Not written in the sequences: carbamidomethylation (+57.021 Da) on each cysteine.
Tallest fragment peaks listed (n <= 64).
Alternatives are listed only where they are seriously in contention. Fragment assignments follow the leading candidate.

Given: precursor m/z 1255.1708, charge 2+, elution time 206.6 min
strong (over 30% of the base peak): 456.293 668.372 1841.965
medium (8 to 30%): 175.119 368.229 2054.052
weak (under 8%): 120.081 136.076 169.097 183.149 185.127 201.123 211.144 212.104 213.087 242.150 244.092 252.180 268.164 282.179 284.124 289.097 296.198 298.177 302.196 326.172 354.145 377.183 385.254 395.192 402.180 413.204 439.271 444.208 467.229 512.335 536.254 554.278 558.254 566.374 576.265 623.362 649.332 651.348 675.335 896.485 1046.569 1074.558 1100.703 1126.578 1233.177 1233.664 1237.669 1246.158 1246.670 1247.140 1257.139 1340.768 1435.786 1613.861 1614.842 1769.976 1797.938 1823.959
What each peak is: [(668.372, "y6"), (456.293, "y4"), (1841.965, "b17"), (175.119, "y1"), (2054.052, "b19"), (368.229, "y3-NH3"), (385.254, "y3"), (558.254, "b5-H2O"), (1435.786, "y13"), (211.144, "int. PL"), (183.149, "int. PL-CO"), (395.192, "b4-H2O"), (439.271, "y4-NH3"), (651.348, "y6-NH3"), (1074.558, "b10"), (1246.670, "precursor-H2O++ 13C"), (1613.861, "b15"), (326.172, "b3"), (576.265, "b5"), (284.124, "int. PDA"), (675.335, "b6"), (136.076, "imm(Y)"), (213.087, "int. DP"), (413.204, "b4"), (896.485, "y8"), (169.097, "int. AP"), (1823.959, "b17-H2O"), (201.123, "int. VT"), (1246.158, "precursor-H2O++"), (1046.569, "a10"), (1126.578, "y10"), (298.177, "a3"), (282.179, "int. API")]
Suggested sequence: (pyro)-QLTSYVGSVRPLVTELDPDAPIR (high, 99%)
Elemental formula: C112H181N29O36
Intensity explained: 83%
Cleavages seen: 11 of 22
Protein match: Nuclear pore complex protein Nup107 (NUP107, P57740)
Residues: 308-330
Species: Homo sapiens

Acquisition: The sample analysed here came from Homo sapiens. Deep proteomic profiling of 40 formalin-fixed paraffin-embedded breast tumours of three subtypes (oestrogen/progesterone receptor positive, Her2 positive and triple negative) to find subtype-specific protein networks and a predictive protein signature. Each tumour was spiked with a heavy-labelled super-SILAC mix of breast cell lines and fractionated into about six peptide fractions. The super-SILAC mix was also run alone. Conditions of this sample: material: breast tumour tissue (FFPE) spiked with super-SILAC mix. The protease here was trypsin. The spectra were recorded with HCD fragmentation.